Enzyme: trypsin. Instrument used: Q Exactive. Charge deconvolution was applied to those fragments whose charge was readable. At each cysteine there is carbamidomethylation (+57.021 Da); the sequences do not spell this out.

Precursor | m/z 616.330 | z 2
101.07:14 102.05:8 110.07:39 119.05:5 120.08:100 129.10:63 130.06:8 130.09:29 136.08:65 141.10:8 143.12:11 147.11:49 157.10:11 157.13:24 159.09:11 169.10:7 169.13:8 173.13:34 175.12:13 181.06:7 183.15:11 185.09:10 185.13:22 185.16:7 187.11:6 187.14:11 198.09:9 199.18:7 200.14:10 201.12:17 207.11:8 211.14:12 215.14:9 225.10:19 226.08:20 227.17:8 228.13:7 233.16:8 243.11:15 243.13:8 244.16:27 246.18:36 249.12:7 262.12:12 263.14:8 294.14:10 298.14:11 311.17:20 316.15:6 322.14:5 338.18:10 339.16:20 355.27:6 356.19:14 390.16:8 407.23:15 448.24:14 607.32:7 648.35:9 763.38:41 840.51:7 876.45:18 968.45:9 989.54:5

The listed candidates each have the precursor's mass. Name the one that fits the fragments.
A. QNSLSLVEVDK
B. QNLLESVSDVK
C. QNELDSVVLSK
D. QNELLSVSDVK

Final answer: B, QNLLESVSDVK.

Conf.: 0.99
Identified fragments:
a1: 101.07
immonium E: 102.05
y1-H2O: 129.10
y1-NH3: 130.09
y1: 147.11
b2-H2O: 225.10
b2-NH3: 226.08
b2: 243.11
y2: 246.18
int ESV-H2O: 298.14
int ESV: 316.15
b3-H2O: 338.18
b3-NH3: 339.16
y4: 448.24
precursor-H2O 2+: 607.32
y7: 763.38
y8: 876.45
b9-H2O: 968.45
y9: 989.54